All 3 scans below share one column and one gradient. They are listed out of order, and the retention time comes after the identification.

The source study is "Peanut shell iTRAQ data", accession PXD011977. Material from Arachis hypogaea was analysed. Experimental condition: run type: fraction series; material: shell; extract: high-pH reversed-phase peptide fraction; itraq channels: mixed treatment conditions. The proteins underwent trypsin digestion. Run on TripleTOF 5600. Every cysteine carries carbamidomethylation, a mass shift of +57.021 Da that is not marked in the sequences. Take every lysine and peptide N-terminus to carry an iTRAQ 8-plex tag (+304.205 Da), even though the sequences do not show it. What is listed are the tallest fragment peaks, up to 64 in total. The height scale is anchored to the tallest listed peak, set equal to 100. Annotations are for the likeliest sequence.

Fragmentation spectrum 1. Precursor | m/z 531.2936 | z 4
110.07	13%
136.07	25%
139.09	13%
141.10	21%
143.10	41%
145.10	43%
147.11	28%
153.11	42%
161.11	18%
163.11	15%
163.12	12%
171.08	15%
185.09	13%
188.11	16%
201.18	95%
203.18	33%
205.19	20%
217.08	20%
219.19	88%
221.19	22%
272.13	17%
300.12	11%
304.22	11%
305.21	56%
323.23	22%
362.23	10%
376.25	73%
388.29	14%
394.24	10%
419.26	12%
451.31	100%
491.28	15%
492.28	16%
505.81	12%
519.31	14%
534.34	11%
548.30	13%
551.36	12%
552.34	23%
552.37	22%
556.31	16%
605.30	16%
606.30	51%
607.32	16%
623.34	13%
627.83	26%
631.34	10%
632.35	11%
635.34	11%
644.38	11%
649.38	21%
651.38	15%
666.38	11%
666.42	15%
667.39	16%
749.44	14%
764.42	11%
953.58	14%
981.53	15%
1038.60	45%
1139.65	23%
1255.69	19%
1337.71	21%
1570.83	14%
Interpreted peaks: b(1) at 376.25 | y(1) at 451.31 | b(2) at 491.28 | y(6)++ at 492.28 | y(2) at 552.37 | b(3) at 606.30 | b(6)++ at 627.83 | y(3)-NH3 at 649.38 | y(3) at 666.42 | y(4)-H2O at 749.44 | b(4) at 1038.60 | b(5) at 1139.65 | b(7)-H2O at 1337.71 | b(9) at 1570.83
Putative IDs:
1) AN(deam)DKTDTTNTK	firm
tR = 3.9 min

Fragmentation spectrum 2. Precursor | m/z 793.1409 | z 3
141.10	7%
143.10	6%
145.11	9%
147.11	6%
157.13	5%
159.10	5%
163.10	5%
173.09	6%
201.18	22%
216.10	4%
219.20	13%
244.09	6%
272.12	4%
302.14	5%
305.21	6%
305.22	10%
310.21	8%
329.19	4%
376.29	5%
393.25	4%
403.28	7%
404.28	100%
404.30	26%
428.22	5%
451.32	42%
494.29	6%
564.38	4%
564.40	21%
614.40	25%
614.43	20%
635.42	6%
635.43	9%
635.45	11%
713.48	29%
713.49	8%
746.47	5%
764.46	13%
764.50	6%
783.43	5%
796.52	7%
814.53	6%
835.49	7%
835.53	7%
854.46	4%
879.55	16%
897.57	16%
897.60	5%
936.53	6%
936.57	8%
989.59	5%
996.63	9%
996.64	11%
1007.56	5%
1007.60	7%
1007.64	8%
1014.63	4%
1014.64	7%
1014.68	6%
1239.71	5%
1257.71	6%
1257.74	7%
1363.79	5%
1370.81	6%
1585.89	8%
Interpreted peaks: int. AT at 173.09 | int. N(deam)GA at 244.09 | int. PIV at 310.21 | b(1) at 404.28 | y(1) at 451.32 | y(2) at 564.40 | b(3) at 614.43 | y(3) at 635.43 | b(4) at 713.49 | y(4)-H2O at 746.47 | b(5)-H2O at 796.52 | b(5) at 814.53 | y(5) at 835.53 | b(6)-H2O at 897.57 | y(6) at 936.57 | y(7)-H2O at 989.59 | b(7)-H2O at 996.64 | y(7) at 1007.60 | b(7) at 1014.64 | b(10)-H2O at 1239.71 | b(10) at 1257.74 | y(11) at 1363.79 | b(11) at 1370.81
Putative IDs:
1) VPIVTTVN(deam)GAIATAEAIK	good
tR = 38.1 min

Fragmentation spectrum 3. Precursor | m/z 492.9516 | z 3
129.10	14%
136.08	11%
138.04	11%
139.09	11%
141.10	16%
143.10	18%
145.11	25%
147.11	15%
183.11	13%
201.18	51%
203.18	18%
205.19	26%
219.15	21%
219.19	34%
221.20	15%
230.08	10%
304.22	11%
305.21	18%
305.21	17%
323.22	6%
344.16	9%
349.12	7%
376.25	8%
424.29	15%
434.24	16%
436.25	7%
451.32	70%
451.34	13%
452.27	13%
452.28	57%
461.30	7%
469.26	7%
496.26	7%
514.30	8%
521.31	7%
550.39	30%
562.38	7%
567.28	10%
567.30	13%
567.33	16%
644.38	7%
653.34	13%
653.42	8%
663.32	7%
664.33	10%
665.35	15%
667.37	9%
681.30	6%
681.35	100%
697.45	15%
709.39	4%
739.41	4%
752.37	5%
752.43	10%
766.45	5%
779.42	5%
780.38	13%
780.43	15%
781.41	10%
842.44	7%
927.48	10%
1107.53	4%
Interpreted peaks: whole tag at 305.21 | a(1) at 424.29 | y(1) at 451.32 | b(1) at 452.28 | y(2) at 550.39 | b(2) at 567.30 | b(3)-NH3 at 664.33 | b(3) at 681.35 | y(3) at 697.45 | b(4) at 780.43 | b(5) at 927.48
Putative IDs:
1) FN(deam)NVFVK	good
2) FNN(deam)VFVK	speculative
The doubt is over which residue is modified.
tR = 27.8 min